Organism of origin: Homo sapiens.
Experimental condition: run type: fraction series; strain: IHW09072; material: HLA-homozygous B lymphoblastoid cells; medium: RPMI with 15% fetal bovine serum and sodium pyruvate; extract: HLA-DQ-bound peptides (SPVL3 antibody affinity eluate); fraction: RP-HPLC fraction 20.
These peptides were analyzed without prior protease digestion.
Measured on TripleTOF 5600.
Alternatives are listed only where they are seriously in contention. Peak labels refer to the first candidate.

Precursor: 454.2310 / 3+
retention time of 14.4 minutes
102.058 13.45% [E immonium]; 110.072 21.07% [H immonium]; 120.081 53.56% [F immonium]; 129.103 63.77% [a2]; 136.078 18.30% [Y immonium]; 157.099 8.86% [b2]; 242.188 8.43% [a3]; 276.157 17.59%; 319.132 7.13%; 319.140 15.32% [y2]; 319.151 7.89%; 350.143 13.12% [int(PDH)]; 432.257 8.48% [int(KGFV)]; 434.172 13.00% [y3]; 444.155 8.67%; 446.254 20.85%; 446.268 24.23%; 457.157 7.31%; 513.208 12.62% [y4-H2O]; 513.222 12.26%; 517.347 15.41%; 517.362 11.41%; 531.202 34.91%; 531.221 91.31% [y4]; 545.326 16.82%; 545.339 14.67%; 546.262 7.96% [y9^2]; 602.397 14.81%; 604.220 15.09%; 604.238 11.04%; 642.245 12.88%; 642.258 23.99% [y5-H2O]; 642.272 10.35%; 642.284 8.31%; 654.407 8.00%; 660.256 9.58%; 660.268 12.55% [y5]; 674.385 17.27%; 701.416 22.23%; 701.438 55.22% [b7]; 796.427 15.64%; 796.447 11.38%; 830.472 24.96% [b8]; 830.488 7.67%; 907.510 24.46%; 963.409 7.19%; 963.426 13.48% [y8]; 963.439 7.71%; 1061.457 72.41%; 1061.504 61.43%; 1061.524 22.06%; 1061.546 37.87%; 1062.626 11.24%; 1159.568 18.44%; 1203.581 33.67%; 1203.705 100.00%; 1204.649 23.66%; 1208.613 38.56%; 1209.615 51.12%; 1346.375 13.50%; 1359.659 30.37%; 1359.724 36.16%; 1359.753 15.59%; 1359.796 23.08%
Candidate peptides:
1. GVIKGFVEPDHY: secure, 99%
Modifications: none | Intensity explained: 33% | Protein match: Transferrin receptor protein 1 (TFRC, P02786) | Location: 391-402 | Organism: Homo sapiens